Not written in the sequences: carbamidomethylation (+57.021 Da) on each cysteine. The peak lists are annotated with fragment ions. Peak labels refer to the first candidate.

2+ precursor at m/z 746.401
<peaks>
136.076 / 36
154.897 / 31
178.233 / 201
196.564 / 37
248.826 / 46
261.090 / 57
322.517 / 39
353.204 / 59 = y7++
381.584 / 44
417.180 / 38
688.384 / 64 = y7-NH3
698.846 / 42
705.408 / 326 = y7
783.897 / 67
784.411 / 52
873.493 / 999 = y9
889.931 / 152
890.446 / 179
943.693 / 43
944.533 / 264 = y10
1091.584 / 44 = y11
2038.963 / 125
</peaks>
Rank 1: LDATFAPAPPPPAAR (prob. 0.90)
Modifications: none
Molecular formula: C69H106N18O19
Share of listed intensity explained: 60%
Backbone bonds with an ion: 4 of 14
Taxon: Trichoplusia ni
Neutral mass: 1490.787 Da

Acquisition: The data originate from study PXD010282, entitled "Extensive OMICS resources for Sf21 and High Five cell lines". Species in the dataset: Spodoptera frugiperda and Trichoplusia ni. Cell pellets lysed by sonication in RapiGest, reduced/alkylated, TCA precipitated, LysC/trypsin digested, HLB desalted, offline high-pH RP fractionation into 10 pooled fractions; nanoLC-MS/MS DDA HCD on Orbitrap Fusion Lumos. Sample conditions: strain: High Five; material: cells; extract: tryptic peptides, high pH reversed-phase prefractionated; method: MaxQuant Andromeda peak list, HCD FTMS. Proteolysis: trypsin. Processing: isotope clusters collapsed and converted to charge 1; other peaks left as measured.